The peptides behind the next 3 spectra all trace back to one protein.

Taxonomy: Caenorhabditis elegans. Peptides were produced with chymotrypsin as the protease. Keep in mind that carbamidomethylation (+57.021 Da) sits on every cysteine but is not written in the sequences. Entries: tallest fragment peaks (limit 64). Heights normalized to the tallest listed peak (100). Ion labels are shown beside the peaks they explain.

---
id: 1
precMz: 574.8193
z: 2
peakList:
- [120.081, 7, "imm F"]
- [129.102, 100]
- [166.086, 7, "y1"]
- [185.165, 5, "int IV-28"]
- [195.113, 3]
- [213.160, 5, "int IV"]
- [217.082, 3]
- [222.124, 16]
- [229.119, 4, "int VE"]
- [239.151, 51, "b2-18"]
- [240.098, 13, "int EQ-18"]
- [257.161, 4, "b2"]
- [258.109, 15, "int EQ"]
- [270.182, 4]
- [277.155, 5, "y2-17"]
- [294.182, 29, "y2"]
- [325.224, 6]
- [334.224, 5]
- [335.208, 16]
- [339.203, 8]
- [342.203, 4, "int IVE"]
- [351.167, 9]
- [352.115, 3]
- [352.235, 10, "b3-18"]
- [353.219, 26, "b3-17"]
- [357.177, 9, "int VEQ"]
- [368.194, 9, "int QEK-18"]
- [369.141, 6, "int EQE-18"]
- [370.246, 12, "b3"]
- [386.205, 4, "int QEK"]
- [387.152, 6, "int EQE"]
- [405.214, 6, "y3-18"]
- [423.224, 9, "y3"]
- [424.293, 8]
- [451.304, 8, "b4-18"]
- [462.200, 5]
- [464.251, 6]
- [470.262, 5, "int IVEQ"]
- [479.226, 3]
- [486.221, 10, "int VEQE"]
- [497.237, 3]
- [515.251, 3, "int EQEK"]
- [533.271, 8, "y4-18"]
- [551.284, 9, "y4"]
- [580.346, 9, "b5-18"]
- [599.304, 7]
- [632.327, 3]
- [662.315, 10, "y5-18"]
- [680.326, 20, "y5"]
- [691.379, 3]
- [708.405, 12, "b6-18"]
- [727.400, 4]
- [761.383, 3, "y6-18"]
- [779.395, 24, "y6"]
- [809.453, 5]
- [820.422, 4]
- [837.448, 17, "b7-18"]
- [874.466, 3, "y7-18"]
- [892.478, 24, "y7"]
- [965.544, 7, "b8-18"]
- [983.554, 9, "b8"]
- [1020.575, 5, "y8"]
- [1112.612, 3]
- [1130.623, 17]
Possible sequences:
1. QKIVEQEKF, 99%

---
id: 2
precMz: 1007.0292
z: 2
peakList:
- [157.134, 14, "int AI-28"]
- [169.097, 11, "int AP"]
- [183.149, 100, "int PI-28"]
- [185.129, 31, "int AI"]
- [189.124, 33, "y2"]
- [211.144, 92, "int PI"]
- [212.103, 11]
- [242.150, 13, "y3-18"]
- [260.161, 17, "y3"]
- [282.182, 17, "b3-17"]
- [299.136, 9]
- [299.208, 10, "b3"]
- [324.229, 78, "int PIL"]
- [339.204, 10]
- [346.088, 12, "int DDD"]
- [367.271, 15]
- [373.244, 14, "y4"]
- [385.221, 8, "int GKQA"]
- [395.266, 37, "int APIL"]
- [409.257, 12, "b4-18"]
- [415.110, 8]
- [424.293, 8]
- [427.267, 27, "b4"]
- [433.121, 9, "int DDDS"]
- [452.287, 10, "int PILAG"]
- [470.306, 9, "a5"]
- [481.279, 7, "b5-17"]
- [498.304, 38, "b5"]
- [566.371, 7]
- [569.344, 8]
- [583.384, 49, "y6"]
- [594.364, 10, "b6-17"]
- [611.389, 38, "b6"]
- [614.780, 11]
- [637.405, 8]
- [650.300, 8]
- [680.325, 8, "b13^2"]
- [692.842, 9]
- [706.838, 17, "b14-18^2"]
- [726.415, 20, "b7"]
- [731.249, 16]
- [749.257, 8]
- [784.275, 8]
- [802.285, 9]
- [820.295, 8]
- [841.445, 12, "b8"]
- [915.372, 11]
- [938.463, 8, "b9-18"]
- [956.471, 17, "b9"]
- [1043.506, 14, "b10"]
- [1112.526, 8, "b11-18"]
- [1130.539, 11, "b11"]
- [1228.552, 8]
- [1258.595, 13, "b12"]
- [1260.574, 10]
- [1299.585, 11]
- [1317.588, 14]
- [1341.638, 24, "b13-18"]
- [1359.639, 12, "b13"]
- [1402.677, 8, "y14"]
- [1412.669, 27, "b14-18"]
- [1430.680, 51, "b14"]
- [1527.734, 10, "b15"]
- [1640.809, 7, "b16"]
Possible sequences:
1. LGKQAIDDDSSQTAPILAGL, 99%

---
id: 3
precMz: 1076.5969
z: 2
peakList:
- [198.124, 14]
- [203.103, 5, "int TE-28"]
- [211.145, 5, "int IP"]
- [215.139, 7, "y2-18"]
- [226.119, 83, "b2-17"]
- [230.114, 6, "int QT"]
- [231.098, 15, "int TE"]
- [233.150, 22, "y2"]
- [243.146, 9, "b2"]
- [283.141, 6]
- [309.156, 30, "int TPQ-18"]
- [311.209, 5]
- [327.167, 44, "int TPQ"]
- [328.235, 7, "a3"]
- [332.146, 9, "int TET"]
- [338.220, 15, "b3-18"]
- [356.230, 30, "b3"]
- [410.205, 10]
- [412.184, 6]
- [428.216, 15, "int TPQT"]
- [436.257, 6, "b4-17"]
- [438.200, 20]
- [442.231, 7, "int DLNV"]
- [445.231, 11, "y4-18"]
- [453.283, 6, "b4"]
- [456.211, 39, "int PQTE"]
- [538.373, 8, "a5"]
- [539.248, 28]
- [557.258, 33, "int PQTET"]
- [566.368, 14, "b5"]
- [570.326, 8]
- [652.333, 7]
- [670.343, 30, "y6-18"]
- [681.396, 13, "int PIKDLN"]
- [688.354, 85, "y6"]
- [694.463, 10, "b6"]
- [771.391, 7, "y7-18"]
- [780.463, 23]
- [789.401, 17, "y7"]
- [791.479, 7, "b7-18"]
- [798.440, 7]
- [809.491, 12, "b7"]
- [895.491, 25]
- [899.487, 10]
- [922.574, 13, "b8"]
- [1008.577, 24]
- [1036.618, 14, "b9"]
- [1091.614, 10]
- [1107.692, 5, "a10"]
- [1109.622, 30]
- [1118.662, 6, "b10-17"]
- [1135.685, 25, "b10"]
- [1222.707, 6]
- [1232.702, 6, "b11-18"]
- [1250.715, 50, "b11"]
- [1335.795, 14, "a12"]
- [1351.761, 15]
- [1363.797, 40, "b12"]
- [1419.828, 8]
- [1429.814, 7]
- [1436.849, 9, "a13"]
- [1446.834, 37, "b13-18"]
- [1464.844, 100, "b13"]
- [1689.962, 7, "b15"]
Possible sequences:
1. KNIPIKDLNVDITPQTETL, 99%

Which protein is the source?
Electron transfer flavoprotein subunit beta (etfb-1, Q9TXI4).

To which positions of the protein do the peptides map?
QKIVEQEKF (106-114), LGKQAIDDDSSQTAPILAGL (119-138), KNIPIKDLNVDITPQTETL (205-223).

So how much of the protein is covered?
19% of the sequence (48 out of 255 residues).